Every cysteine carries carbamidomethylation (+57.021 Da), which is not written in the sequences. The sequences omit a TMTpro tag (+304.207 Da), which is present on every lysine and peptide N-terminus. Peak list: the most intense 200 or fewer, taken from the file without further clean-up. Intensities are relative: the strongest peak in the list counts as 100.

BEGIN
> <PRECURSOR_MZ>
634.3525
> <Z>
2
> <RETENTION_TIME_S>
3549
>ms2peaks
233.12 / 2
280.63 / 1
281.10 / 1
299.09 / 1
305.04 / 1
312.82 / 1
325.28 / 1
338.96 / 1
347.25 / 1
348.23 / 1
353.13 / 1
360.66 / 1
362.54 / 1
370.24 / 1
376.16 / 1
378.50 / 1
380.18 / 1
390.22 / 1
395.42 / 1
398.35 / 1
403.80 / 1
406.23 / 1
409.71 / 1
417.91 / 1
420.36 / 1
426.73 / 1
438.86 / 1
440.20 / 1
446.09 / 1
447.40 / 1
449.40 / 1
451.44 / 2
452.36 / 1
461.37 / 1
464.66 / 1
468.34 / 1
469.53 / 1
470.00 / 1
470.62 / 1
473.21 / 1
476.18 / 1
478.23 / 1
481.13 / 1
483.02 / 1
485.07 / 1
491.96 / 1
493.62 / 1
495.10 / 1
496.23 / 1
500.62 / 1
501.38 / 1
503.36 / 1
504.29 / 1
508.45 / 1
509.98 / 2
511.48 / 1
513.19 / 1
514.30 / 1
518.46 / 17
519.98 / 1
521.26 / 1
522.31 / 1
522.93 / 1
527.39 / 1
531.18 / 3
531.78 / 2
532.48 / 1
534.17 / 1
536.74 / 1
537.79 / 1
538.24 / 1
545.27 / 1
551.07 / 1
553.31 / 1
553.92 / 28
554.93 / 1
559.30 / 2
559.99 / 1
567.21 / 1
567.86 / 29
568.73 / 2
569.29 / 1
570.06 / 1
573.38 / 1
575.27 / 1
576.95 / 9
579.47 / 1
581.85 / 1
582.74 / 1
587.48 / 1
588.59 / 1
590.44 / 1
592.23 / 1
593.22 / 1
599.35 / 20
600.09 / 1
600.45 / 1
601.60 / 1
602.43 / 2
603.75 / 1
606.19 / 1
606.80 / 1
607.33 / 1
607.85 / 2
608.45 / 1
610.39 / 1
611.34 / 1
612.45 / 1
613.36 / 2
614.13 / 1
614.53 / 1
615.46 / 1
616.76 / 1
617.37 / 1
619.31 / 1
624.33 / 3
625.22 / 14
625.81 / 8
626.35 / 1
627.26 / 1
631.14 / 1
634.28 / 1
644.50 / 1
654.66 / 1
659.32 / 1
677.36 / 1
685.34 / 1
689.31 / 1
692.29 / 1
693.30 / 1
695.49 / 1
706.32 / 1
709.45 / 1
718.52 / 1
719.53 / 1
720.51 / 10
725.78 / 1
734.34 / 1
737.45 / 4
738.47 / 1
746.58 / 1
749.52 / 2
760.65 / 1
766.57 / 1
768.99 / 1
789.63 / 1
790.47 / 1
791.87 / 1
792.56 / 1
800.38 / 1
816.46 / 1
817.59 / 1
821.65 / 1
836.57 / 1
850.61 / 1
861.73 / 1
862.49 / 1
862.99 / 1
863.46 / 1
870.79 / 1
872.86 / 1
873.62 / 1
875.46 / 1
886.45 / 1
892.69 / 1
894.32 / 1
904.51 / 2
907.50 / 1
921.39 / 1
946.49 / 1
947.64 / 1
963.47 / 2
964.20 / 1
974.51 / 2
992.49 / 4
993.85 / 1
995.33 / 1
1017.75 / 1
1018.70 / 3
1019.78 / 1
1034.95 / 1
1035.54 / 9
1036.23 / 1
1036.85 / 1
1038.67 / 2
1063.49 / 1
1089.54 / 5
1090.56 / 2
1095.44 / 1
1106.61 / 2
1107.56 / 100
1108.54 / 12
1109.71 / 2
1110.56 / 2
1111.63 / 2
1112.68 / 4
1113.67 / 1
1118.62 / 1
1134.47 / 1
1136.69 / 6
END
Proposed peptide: YRLPSNVD - 95%
PTMs: only the fixed ones
Chemical formula: C50[13C]7H91N13[15N]2O17
Calculated mass: 1266.6893 Da
Error: +0.9 ppm
Share of listed intensity explained: 23%
Backbone bonds with an ion: 4 of 7
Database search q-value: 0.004
Precursor neutral mass: 1266.690 Da
Cleavage: one end was not made by the enzyme
Fragment annotation: 531.18: y5, 624.33: b2, 737.45: b3, 1035.54: b6, 518.46: b6++, 567.86: b7++, 720.51: b3-NH3, 1018.70: b6-NH3, 625.22: prec-H2O++, 738.47: b3 isotope, 1019.78: b6-NH3 isotope

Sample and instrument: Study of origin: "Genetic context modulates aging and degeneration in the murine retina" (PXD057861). organism=Mus musculus. Conditions of this sample: material: retina; mixed conditions: nine mouse strains at 4, 12 and 18 months, both sexes, plus pooled carrier channel. Peptides were generated by digestion with trypsin. For these measurements the instrument was Orbitrap Eclipse and fragmentation was done by CID. Fragments were measured at unit resolution, so match them within 0.5 m/z.